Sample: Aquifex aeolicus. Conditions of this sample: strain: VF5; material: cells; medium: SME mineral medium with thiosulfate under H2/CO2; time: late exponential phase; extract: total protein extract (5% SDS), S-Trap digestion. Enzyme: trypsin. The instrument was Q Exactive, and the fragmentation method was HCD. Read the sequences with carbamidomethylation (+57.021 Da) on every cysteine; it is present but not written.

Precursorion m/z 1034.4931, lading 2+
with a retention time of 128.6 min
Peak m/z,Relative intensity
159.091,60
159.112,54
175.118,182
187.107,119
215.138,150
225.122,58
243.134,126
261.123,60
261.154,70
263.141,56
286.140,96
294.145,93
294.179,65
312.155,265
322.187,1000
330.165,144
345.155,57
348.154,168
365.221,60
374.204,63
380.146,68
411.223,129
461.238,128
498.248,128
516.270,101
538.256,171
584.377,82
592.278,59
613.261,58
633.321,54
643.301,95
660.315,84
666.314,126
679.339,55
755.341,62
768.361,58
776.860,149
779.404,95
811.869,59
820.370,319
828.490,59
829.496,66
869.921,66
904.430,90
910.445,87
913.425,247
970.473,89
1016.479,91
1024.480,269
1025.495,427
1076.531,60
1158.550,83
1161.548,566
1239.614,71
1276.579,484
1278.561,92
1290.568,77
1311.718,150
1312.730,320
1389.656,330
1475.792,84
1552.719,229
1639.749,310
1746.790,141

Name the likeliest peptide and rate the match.
ELSVSYIDHNMLQTDFR 0.99

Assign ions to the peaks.
159.112 = internal SV-CO | 175.118 = y1+ | 187.107 = internal SV | 215.138 = a2+ | 225.122 = b2-H2O+ | 243.134 = b2+ | 312.155 = b3-H2O+ | 322.187 = y2+ | 330.165 = b3+ | 411.223 = b4-H2O+ | 498.248 = b5-H2O+ | 516.270 = b5+ | 538.256 = y4+ | 666.314 = y5+ | 679.339 = b6+ | 768.361 = y12-NH3++ | 776.860 = y12++ | 779.404 = y6+ | 811.869 = y13-NH3++ | 820.370 = y13++ | 869.921 = y14++ | 904.430 = y15-H2O++ | 910.445 = y7+ | 913.425 = y15++ | 1024.480 = y8+ | 1025.495 = precursor-H2O++ | 1158.550 = b10+ | 1161.548 = y9+ | 1276.579 = y10+ | 1389.656 = y11+ | 1552.719 = y12+ | 1639.749 = y13+ | 1746.790 = b15+

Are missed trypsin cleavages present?
Missed cleavages: none.

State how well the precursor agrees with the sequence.
The theoretical value, m/z 1034.4938, yields a relative error of -0.7 ppm.

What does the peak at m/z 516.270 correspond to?
m/z 516.270, ion b5+, the first 5 residues (ELSVS), charge 1+.